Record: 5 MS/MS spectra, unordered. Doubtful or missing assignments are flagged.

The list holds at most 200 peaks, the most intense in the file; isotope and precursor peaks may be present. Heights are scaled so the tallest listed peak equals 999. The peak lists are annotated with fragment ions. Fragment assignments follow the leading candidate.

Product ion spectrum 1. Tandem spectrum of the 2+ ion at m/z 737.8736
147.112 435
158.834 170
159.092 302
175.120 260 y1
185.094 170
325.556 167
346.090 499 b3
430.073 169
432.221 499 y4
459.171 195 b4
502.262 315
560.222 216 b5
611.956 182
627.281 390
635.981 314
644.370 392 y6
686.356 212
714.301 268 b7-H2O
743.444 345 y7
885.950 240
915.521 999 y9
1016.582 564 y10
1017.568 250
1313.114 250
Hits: {"C[Pyro-carbamidomethyl]MALTTAVLVGEAR": "70%"}

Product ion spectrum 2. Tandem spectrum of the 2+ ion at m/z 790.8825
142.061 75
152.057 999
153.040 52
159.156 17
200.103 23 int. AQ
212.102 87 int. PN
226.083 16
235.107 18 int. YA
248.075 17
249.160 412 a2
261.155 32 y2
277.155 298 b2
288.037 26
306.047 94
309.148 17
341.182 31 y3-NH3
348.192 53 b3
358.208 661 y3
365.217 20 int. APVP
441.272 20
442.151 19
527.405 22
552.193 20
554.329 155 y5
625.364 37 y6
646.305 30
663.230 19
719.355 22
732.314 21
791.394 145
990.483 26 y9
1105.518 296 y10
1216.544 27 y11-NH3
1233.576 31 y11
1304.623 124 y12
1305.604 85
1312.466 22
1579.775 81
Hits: {"IYAQN[Deamidated]SDYAPVPNK": "98%"}

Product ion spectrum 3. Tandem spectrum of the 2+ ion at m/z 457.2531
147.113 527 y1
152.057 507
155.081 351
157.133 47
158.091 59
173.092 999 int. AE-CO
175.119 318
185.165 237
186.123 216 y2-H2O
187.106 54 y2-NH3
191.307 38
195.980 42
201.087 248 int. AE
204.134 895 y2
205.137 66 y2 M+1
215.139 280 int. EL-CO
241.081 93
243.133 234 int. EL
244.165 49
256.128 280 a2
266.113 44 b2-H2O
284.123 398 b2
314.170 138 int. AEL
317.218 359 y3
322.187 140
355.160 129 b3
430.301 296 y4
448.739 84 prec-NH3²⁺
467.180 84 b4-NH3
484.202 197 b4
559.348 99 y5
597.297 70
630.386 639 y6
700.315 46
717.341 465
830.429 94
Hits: {"[Delta:H(2)C(2)]-EQAELLGK": "90%"}

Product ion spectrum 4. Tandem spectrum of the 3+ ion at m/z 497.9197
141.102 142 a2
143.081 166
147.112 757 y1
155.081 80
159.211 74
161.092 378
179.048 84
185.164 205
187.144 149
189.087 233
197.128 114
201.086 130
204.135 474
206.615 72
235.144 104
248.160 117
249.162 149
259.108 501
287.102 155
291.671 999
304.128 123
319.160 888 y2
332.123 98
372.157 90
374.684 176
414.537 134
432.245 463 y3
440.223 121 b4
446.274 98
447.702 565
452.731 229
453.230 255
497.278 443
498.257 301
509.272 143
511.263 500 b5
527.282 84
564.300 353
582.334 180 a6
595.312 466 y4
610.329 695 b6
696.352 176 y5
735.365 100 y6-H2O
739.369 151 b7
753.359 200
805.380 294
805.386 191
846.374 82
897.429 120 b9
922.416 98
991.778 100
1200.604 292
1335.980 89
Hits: {"APRDAVEGTYID[Carbamidomethyl]K": "50%", "APRDAVEGTYIDK[Carbamidomethyl]": "20%"}

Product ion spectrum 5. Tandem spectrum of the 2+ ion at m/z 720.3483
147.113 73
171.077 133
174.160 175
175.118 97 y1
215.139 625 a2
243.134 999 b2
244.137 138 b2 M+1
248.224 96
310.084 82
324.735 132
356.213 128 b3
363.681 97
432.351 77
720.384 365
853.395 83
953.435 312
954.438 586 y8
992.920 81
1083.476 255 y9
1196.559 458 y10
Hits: {"ELLEFM[Oxidation]KGEGNR via the M+1 peak": "45%"}

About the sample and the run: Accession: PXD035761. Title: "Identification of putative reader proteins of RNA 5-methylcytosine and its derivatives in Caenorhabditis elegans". In terms of species, the sample is from Caenorhabditis elegans. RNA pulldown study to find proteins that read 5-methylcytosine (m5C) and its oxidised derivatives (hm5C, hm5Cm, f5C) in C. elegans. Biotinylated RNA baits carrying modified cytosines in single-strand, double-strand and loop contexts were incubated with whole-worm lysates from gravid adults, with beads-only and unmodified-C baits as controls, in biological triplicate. The peptides result from digestion with trypsin. MS/MS acquired on Q Exactive. Charge deconvolution was applied to those fragments whose charge was readable.